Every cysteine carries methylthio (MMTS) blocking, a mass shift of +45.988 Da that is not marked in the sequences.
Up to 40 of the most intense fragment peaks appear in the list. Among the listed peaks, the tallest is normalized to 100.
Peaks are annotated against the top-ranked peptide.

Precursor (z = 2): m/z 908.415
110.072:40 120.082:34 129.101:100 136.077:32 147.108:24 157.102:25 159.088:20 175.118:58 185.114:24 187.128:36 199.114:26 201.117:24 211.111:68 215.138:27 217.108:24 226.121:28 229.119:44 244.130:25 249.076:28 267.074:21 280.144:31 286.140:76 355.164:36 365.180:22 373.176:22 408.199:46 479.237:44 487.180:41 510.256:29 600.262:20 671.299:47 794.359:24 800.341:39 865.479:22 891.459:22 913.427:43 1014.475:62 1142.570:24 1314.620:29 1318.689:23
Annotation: 175.12 [y1+ +R]; 487.18 [y3+ +CY]; 600.26 [y4+ +I]; 671.30 [y5+ +A]; 800.34 [y6+ +E]; 913.43 [y7+ +L]; 1014.48 [y8+ +T]; 1142.57 [y9+ +K]; 1314.62 [y11+ +GD]; 794.36 [y14++ +GSE]; 229.12 [b2+ +[Acetyl]-SV]; 286.14 [b3+ +G]; 373.18 [b4+ +S]; 211.11 [b2-H2O+]; 355.16 [b4-H2O+]; 215.14 [int TL]; 244.13 [int DK]; 136.08 [immonium Y]
Ranking:
1. [Acetyl]-SVGSEGDKTLEAICYR (confidence 99%)
Modified residues: acetylation on the N-terminus | Chemical formula: C75H122N20O28S2 | Matched intensity: 51% | Backbone bonds with an ion: 12 of 15 | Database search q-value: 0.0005 | Source protein: Methylthioribose-1-phosphate isomerase (KY290_033736, A0ABQ7U2J9) | Protein positions: 2-17 | Organism: Solanum tuberosum | Neutral mass: 1814.815 Da

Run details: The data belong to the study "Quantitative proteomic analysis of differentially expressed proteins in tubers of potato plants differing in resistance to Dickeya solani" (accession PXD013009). Derived from Solanum tuberosum. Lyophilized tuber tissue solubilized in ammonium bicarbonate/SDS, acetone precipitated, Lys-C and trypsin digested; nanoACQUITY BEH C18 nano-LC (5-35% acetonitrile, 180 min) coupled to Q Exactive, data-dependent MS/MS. The sample: material: tuber tissue. The protease used was trypsin. Note that the instrument was Q Exactive.